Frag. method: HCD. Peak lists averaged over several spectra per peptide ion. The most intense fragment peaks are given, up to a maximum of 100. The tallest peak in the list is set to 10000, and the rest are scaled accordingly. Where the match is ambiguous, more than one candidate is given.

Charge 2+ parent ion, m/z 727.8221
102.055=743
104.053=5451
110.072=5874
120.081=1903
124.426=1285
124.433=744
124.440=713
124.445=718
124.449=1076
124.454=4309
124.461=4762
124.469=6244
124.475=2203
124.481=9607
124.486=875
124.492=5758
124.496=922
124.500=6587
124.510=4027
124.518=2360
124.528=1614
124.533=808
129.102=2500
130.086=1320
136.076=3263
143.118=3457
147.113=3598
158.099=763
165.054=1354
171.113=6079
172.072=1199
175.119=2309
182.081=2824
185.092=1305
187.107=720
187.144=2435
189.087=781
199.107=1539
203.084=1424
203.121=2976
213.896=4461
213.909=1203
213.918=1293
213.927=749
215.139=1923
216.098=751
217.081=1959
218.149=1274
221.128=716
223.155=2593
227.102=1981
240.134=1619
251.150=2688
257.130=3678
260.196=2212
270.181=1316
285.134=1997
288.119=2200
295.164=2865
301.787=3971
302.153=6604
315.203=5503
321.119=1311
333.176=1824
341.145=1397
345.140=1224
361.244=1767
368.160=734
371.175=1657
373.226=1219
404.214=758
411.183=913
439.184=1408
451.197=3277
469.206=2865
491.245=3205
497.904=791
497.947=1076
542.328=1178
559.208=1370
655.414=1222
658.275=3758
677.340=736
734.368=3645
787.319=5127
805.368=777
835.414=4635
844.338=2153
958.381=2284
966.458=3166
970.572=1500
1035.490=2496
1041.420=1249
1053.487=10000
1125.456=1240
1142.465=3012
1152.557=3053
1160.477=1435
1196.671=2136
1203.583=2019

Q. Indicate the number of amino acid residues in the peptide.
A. 12 residues long.

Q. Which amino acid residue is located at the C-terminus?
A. Tyrosine [Y].

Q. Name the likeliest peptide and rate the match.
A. {"HFNC(+57.02)VEGNTTLY": "99%"}

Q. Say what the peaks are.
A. y1 = 182.081, y2 = 295.164, b2 = 285.134, b4 = 559.208, b5 = 658.275, b6 = 787.319, b7 = 844.338, b8 = 958.381, b10 = 1160.477, b9-H2O = 1041.420, b10-H2O = 1142.465, Imm-E = 102.055, Imm-H = 110.072, Imm-F = 120.081, Imm-Y = 136.076

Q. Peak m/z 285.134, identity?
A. The ion b2 gives the peak at m/z 285.134; it corresponds to the first 2 residues (HF), charge 1+.

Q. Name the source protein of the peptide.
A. UPF0759 protein YecE (yecE, P37348), residues 28 to 39.

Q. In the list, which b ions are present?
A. b2, b4, b5, b6, b7, b8 and b10.

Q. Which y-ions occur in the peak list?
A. y1 and y2.